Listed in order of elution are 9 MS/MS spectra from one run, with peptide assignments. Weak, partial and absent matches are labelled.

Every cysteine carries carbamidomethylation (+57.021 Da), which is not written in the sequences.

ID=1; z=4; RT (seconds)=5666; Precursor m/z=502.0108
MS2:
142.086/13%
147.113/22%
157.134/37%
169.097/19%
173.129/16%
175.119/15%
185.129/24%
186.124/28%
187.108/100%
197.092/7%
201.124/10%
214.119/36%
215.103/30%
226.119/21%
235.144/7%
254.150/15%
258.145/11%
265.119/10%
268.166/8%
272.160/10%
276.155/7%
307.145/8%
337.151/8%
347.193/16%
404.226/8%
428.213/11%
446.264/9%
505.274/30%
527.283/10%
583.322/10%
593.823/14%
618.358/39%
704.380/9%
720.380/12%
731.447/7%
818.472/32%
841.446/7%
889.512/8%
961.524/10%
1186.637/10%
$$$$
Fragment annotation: 147.113 [y1], 187.108 [a2], 197.092 [b2-H2O], 215.103 [b2], 258.145 [y2-H2O], 276.155 [y2], 347.193 [y3], 428.213 [b4], 446.264 [y4], 527.283 [b5], 583.322 [y5], 593.823 [y10++], 720.380 [y6], 961.524 [y8], 1186.637 [y10]
Top hit: DVVNVYEPQLQHHVAQ[Deamidated]K
Estimated probability: 0.99
Other contenders: none
Elemental formula: C89H137N25O28 | Theoretical neutral mass: 2004.0065 Da | Precursor error: +3.8 ppm | Organism: Homo sapiens

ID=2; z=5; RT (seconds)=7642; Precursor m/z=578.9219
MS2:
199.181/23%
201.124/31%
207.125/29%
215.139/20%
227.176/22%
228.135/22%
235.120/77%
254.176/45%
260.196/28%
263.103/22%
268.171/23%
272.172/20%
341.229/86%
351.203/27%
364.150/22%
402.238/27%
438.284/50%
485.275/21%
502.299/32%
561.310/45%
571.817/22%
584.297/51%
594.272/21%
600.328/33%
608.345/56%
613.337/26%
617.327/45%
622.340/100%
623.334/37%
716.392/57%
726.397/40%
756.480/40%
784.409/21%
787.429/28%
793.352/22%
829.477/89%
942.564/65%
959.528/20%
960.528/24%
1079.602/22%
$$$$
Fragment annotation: 199.181 [int. LL-CO], 207.125 [int. PH-CO], 227.176 [int. LL], 228.135 [int. NL], 235.120 [int. PH], 260.196 [y2], 268.171 [b5++], 341.229 [b3], 438.284 [b4], 485.275 [y4-NH3], 502.299 [y4], 571.817 [b10++], 613.337 [b11-H2O++], 617.327 [y5], 622.340 [b11++], 716.392 [y6], 726.397 [y13++], 829.477 [y7], 942.564 [y8]
Top hit: ALRPPPPRPCTPVSTSPHLLVDQNLK
Estimated probability: 0.99
Other contenders: none
Elemental formula: C128H212N38O36S | Theoretical neutral mass: 2889.5647 Da | Precursor error: +2.9 ppm | Organism: Homo sapiens

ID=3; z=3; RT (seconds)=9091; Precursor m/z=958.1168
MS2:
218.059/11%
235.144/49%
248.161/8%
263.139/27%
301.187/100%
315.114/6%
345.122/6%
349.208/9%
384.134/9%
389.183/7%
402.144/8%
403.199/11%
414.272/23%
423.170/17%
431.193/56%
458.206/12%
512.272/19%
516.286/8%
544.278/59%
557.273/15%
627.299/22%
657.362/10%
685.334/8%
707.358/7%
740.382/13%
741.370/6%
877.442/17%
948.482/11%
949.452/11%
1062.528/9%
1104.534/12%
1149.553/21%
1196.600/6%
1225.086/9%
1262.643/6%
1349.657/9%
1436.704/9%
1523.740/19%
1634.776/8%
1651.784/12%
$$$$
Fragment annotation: 218.059 [int. CG], 235.144 [a2], 248.161 [y2], 263.139 [b2], 315.114 [int. CGP], 345.122 [int. PSC], 349.208 [y3], 402.144 [int. CGPS], 423.170 [b3], 458.206 [int. PSCL], 512.272 [y4], 557.273 [int. PSCLV], 627.299 [y5], 685.334 [int. PSCLVQ], 740.382 [y6], 877.442 [y7], 948.482 [y8], 1062.528 [y9], 1104.534 [y20++], 1149.553 [y10], 1225.086 [y23++], 1262.643 [y11], 1436.704 [y13], 1523.740 [y14], 1634.776 [y15-NH3], 1651.784 [y15]
Top hit: VYCGPSPSCLVQSSSLSNAHIDYTTK as its M+1 isotope
Estimated probability: 0.90
Other contenders: none
Elemental formula: C122H191N33O43S2 | Theoretical neutral mass: 2870.3215 Da | Organism: Homo sapiens

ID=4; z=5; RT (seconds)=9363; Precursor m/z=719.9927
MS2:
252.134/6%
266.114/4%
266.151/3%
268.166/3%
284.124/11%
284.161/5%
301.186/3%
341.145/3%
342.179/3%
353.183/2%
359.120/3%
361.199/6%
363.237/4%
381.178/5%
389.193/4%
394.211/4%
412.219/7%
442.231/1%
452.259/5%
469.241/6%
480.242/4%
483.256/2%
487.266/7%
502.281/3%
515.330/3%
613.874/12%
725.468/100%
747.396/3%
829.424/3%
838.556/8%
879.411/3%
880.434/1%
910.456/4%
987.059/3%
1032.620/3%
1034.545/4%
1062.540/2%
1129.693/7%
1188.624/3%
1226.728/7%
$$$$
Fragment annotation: 252.134 [int. PGP], 266.151 [int. PVS-H2O], 268.166 [int. APV], 284.124 [b3-H2O], 284.161 [int. PVS], 341.145 [int. PEN], 363.237 [y6++], 381.178 [b4-H2O], 389.193 [int. PPGH], 412.219 [int. PVSQ], 442.231 [int. KPES], 469.241 [int. PENK], 480.242 [b5-H2O], 502.281 [int. PPGHI], 515.330 [y4], 613.874 [y11++], 725.468 [y6], 838.556 [y7], 880.434 [b17-NH3++], 987.059 [y19++], 1032.620 [y9], 1129.693 [y10], 1226.728 [y11]
Top hit: ETAPVSQPENKPESKPGPVGPELPPGHIPIQVIR as its M+1 isotope
Estimated probability: 0.50
Other contenders: other - 0.50

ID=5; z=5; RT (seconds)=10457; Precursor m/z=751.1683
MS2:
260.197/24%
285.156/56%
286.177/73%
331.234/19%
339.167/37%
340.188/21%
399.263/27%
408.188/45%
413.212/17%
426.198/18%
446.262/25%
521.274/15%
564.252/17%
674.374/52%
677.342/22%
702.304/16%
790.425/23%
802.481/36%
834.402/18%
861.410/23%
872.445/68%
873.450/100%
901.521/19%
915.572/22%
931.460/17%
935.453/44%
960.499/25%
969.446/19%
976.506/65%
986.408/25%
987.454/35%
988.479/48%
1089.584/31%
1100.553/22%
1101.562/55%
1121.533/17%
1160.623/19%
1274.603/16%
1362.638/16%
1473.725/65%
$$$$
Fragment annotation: 260.197 [y2], 285.156 [b3], 960.499 [y8], 1121.533 [y20++], 1362.638 [y12]
Top hit: GINLSSGDQNLAPEIGMQEIALHSGEEPHAEEHLK as its M+1 isotope
Estimated probability: 0.55
Other contenders: other - 0.45

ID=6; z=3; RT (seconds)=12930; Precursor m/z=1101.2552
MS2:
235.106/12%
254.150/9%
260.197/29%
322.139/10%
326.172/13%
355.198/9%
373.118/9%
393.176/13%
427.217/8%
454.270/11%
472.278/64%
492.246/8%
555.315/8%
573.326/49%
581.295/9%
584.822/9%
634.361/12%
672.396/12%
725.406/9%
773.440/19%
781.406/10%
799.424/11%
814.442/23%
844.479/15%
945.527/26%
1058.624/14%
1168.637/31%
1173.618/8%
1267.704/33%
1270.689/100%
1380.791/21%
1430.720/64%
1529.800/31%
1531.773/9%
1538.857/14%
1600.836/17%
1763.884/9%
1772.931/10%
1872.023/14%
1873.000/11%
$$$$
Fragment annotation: 235.106 [int. AY], 260.197 [y2], 322.139 [int. SAY], 326.172 [int. PDI], 355.198 [int. PGSL], 373.118 [int. CPD], 393.176 [int. SAYA], 427.217 [int. PDIT], 454.270 [y4-H2O], 472.278 [y4], 555.315 [y5-H2O], 573.326 [y5], 584.822 [b12++], 634.361 [b13++], 672.396 [y6], 725.406 [b7-H2O], 773.440 [y7], 814.442 [b8], 844.479 [y8], 945.527 [y9], 1058.624 [y10], 1168.637 [b12], 1267.704 [b13], 1270.689 [y12], 1380.791 [b14], 1430.720 [y13], 1529.800 [y14], 1538.857 [b16], 1600.836 [y15], 1763.884 [y16], 1872.023 [b19]
Top hit: VGTETVRAPGSLVISAYAVCPDITATVTPDLK
Estimated probability: 0.99
Other contenders: none
Elemental formula: C145H241N37O48S | Theoretical neutral mass: 3300.7275 Da | Precursor error: +4.9 ppm | Organism: Homo sapiens

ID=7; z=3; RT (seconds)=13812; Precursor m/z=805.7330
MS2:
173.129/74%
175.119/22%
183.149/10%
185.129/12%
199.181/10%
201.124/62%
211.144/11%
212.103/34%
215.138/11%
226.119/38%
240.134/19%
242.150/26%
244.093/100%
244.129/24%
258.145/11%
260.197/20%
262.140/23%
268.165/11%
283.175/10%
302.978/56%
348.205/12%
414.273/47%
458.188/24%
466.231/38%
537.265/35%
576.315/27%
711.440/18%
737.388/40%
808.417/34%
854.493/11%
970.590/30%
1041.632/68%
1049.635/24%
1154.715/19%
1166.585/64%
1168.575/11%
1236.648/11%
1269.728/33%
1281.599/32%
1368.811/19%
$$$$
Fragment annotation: 173.129 [a2], 201.124 [b2], 240.134 [b3-H2O], 242.150 [int. LAG], 244.129 [y2-H2O], 258.145 [b3], 262.140 [y2], 348.205 [int. PLH], 466.231 [y4], 537.265 [y5], 576.315 [int. PLHID], 737.388 [y7], 808.417 [y8], 1166.585 [y11], 1281.599 [y12]
Top hit: LSGDWNPLHIDPNFASLAGFDK as its M+1 isotope
Estimated probability: 0.90
Other contenders: none
Elemental formula: C111H160N28O33 | Theoretical neutral mass: 2413.1703 Da | Organism: Homo sapiens

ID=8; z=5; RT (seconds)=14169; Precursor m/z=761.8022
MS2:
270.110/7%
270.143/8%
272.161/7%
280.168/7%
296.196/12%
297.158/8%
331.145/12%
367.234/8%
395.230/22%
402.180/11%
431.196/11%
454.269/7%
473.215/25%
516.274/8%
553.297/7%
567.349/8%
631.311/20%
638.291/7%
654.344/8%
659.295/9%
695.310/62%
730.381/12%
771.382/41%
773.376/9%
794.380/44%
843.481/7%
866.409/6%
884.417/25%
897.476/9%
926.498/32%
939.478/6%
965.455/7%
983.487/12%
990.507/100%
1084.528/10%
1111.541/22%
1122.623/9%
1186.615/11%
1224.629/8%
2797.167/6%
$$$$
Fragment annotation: 270.143 [int. PAT], 272.161 [int. AVT], 296.196 [int. VPV], 331.145 [b3], 395.230 [int. PTPV], 402.180 [b4], 431.196 [int. PTMT], 473.215 [b5], 553.297 [int. PDGLAV], 567.349 [int. PATALL], 631.311 [y6-CH4SO], 638.291 [y5], 695.310 [y6], 730.381 [y7-CH4SO], 771.382 [b8], 794.380 [y7], 926.498 [y9-CH4SO], 939.478 [b10], 990.507 [y9], 1111.541 [b12], 1122.623 [y11-CH4SO], 1186.615 [y11], 1224.629 [b13]
Top hit: AMQAAGQIPATALLPTMTPDGLAVTPTPVPVVGSQM[Oxidation]TR
Estimated probability: 0.90
Other contenders: none
Elemental formula: C165H278N44O52S3 | Theoretical neutral mass: 3803.9624 Da | Precursor error: +3.2 ppm | Organism: Homo sapiens

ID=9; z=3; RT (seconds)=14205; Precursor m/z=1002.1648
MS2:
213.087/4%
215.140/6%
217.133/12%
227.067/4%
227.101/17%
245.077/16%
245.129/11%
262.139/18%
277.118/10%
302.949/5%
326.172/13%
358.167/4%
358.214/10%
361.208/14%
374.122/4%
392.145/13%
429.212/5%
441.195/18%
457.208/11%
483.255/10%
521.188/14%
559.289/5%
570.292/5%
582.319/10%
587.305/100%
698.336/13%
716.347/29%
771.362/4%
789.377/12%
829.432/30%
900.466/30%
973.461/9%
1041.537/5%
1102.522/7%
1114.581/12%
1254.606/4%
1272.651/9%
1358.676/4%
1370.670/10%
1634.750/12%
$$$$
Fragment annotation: 213.087 [b2-H2O], 215.140 [int. IT], 217.133 [int. PF-CO], 227.067 [int. ED-H2O], 227.101 [int. Q[Deamidated]P], 245.077 [int. ED], 245.129 [int. PF], 262.139 [y2], 277.118 [int. FE], 326.172 [int. PEV], 358.214 [int. PFL], 361.208 [y3], 374.122 [int. EDE], 392.145 [int. FED], 441.195 [int. PEVD], 457.208 [b4-H2O], 483.255 [int. PGTNL], 521.188 [int. FEDE], 559.289 [int. PFLSN], 570.292 [b5-H2O], 587.305 [y5], 698.336 [y6-H2O], 716.347 [y6], 771.362 [b7-H2O], 789.377 [b7], 829.432 [y7], 900.466 [y8], 1254.606 [b12-NH3], 1358.676 [y12]
Top hit: ETPFLSNPGTNLVFEDEITALQ[Deamidated]PEVDK
Estimated probability: 0.90
Other contenders: none
Elemental formula: C134H206N30O48 | Theoretical neutral mass: 3003.4601 Da | Precursor error: +4.2 ppm | Organism: Homo sapiens

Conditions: Species sampled: Homo sapiens. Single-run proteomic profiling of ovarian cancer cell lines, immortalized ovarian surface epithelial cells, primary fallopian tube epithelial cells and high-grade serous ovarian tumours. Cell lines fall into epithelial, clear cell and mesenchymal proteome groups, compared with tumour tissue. Sample details: material: cell line; strain: HEYA8. Proteolytic enzyme: trypsin. Fragmentation used: HCD.